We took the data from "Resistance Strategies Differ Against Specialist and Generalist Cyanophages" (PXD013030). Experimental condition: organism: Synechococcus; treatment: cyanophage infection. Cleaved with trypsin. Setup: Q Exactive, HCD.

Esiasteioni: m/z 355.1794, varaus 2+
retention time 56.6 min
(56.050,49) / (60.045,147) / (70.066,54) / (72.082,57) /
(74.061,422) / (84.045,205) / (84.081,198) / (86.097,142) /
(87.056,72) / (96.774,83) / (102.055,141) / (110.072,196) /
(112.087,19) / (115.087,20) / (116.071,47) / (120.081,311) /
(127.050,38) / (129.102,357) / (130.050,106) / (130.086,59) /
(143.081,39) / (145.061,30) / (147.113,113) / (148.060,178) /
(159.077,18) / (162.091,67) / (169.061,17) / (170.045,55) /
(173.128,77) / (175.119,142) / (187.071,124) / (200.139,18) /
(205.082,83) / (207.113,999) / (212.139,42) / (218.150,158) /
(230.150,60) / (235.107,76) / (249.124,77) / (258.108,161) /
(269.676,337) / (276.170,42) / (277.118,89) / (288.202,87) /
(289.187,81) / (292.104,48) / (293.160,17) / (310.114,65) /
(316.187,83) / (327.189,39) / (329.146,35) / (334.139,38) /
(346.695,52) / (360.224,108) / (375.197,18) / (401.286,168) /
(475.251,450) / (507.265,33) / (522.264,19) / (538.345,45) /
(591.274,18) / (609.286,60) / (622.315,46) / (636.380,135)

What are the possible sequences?
1. SFDAAAK (almost certain)

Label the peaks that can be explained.
  147.11 y1
  218.15 y2
  289.19 y3
  360.22 y4
  475.25 y5
  622.32 y6
  235.11 b2
  129.10 y1-H2O
  130.09 y1-NH3
  200.14 y2-H2O
  60.05 a1
  207.11 a2
  258.11 internal DAA
  329.15 internal DAAA
  334.14 internal FDA
  84.08 imm(K-NH3)
  120.08 imm(F)

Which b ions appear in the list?
b2.

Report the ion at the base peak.
The peak at m/z 207.113 is a2: the first 2 residues (SF), charge 1+, minus CO.

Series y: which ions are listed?
y1, y2, y3, y4, y5 and y6.

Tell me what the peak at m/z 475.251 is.
What appears at m/z 475.251 is y5, namely the last 5 residues (DAAAK), charge 1+.